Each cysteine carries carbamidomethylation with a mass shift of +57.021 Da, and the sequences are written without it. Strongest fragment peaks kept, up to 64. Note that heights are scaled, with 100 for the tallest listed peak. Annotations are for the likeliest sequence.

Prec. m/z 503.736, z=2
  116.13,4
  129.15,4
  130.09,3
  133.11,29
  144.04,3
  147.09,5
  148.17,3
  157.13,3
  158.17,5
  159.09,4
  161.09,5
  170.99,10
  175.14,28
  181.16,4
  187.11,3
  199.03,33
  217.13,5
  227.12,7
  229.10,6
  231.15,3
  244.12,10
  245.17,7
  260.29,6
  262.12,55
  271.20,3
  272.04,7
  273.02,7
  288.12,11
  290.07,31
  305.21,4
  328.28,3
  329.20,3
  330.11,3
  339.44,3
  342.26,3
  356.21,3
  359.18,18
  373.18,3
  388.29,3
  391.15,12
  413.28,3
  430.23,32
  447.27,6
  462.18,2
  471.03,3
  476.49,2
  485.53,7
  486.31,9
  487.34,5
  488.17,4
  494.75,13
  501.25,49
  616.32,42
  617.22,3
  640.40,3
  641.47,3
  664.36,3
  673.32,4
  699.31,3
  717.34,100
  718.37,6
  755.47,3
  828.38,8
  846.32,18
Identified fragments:
y(1) +R	175.14
y(2) +I	288.12
y(3) +A	359.18
y(4) +A	430.23
y(5) +A	501.25
y(6) +D	616.32
y(7) +T	717.34
y(8) +E	846.32
b(2) +CE	290.07
b(3) +T	391.15
y(1)-H2O	157.13
y(2)-NH3	271.20
y(3)-NH3	342.26
y(4)-NH3	413.28
y(7)-H2O	699.31
y(8)-H2O	828.38
b(2)-H2O	272.04
a(1)	133.11
a(2)	262.12
p-H2O++	494.75
y(6) M+1	617.22
y(7) M+1	718.37
Peptide: CETDAAAIR
Certainty: confident, 99%
Close rivals: none found
Modified residues: only the fixed ones | Chemical formula: C39H67N13O16S | Theoretical neutral mass: 1005.4549 Da | Explained intensity: 69% | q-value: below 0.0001

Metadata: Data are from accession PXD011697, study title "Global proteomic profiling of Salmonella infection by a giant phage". The specimen is from Salmonella phage SPN3US. Experimental condition: material: cells; medium: M9CA medium with glucose. enzyme=trypsin. Data were collected on Orbitrap Fusion Lumos. The fragment scans are low resolution (about ±0.5 m/z).